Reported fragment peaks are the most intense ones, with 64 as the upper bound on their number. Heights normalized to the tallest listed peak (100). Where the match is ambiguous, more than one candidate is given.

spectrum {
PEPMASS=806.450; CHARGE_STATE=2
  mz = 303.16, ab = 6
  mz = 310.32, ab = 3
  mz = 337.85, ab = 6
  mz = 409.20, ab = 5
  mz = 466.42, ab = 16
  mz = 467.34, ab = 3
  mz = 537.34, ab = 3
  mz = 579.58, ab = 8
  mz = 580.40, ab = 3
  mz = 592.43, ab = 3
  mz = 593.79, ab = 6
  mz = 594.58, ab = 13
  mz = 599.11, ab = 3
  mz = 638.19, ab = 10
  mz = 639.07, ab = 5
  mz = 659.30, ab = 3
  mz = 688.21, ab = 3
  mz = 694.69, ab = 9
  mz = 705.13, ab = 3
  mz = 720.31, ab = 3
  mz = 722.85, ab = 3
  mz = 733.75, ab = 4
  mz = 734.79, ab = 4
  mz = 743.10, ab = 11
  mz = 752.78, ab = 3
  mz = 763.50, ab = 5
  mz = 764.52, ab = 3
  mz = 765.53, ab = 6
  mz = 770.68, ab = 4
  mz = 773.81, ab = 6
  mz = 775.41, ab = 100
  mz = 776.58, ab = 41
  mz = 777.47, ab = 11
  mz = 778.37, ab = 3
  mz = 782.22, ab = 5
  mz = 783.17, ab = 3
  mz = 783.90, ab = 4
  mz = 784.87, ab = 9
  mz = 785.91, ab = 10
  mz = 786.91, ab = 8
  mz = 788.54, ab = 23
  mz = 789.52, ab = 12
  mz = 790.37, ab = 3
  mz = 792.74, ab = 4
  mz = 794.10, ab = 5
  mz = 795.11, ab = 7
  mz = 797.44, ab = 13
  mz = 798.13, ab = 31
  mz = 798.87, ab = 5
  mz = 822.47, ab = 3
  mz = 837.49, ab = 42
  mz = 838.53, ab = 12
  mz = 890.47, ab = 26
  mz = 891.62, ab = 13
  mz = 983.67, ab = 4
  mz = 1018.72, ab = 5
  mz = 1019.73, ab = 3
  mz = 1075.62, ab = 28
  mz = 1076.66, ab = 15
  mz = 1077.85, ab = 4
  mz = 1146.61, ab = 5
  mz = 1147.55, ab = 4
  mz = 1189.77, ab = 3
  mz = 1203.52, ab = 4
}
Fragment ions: 303.16: y2 +QR, 466.42: y3 +Y, 579.58: y4 +I, 775.41: y6 +PV, 890.47: y7 +D, 1018.72: y8 +K, 1075.62: y9 +G, 638.19: y11²⁺ +AQ, 694.69: y12²⁺ +I, 409.20: b4, 537.34: b5 +Q, 594.58: b6 +G, 837.49: b8 +KD, 1146.61: b11 +PVI, 310.32: a3, 797.44: precursor-H2O²⁺, 467.34: y3 iso1, 580.40: y4 iso1, 776.58: y6 iso1, 838.53: b8 iso1, 891.62: y7 iso1, 1019.73: y8 iso1, 1076.66: y9 iso1, 1147.55: b11 iso1
Match: [-17.0265]-QLIAQGKDPVIYQR (99%)
PTMs: cyclisation to pyroglutamate on the N-terminus
Formula: C73H118N20O21
Calculated monoisotopic mass: 1610.8780 Da
Share of listed intensity explained: 61%
Precursor neutral mass: 1610.885 Da
Order not shown by the fragments: Q1-L2, P9-V10, Q13-R14

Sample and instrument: The study's record names Bathymodiolus thermophilus and Bathymodiolus azoricus. Conditions of this sample: material: gill tissue. Proteolytic enzyme: trypsin. The fragment scans are low resolution (about ±0.5 m/z).